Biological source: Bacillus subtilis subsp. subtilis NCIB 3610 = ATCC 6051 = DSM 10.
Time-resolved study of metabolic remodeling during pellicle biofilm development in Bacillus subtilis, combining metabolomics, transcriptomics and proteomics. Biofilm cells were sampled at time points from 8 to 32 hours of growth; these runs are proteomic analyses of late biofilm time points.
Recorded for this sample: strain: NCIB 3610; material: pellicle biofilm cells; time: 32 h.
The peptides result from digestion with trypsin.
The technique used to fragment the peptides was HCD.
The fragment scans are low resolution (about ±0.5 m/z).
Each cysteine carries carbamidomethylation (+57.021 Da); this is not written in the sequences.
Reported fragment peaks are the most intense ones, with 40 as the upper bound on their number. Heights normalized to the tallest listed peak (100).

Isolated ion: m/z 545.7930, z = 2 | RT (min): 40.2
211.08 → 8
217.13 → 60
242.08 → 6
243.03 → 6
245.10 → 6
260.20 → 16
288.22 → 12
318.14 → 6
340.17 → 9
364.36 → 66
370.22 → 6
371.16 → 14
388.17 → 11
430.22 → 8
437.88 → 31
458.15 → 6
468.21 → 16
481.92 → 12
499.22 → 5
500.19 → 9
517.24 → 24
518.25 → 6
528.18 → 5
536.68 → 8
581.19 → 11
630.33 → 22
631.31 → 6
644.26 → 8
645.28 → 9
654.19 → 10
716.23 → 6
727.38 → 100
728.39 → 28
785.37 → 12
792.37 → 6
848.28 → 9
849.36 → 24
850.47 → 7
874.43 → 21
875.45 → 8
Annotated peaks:
- y2+, 260.20
- y3+, 388.17
- y4+, 517.24
- y5+, 630.33
- y6+, 727.38
- y6++, 364.36
- y7+, 874.43
- y7++, 437.88
- b2+, 217.13
- y2-H2O+, 242.08
- y3-H2O+, 370.22
- y3-NH3+, 371.16
- y4-H2O+, 499.22
- y4-NH3+, 500.19
- parent-H2O++, 536.68
- y4+ iso1, 518.25
- y5+ iso1, 631.31
- y6+ iso1, 728.39
- y7+ iso1, 875.45
Interpretation: TDFPIEQLK (prob. 99%)
Formula: C50H79N11O16; Calculated monoisotopic mass: 1089.5706 Da; Bonds covered: 6 of 8; Protein: Uncharacterized UDP-glucosyltransferase YdhE (ydhE, O05496); Protein positions: 215-223; Measured neutral mass: 1089.571 Da; Residues the ladder does not order: T1-D2, L8-K9